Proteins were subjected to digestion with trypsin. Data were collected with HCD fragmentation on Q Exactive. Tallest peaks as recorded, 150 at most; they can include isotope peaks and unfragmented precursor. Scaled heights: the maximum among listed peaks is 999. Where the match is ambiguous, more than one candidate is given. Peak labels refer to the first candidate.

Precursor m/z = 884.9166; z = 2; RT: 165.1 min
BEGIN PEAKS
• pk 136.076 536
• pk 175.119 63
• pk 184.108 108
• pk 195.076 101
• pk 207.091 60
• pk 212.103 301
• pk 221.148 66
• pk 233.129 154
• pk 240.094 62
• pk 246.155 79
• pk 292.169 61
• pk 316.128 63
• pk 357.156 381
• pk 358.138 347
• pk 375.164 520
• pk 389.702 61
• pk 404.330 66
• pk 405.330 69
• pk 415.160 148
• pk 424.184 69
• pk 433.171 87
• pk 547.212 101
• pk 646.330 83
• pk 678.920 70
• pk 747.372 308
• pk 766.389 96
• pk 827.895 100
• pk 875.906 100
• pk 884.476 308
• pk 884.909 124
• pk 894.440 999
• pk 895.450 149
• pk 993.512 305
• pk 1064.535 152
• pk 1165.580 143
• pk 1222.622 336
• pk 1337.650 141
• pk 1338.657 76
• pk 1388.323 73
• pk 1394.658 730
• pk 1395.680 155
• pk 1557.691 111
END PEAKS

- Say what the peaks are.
  136.076 imm. Y, 175.119 y(1), 184.108 a(2), 195.076 b(2)-NH3, 212.103 b(2), 246.155 y(2), 357.156 b(3)-H2O, 358.138 b(3)-NH3, 375.164 b(3), 415.160 b(4)-NH3, 433.171 internal PYGN(deam), 547.212 b(5), 646.330 y(7), 747.372 y(8), 827.895 y(17)²⁺, 875.906 p-H2O²⁺, 884.909 p²⁺, 894.440 y(9), 895.450 y(9) isotope, 993.512 y(10), 1064.535 y(11), 1165.580 y(12), 1222.622 y(13), 1337.650 y(14), 1338.657 y(14) isotope, 1394.658 y(15)

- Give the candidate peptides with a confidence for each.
  NPYGN(deam)GTAVFTNSGAAAR (prob. 0.98)

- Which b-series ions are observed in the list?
  b2, b3 and b5.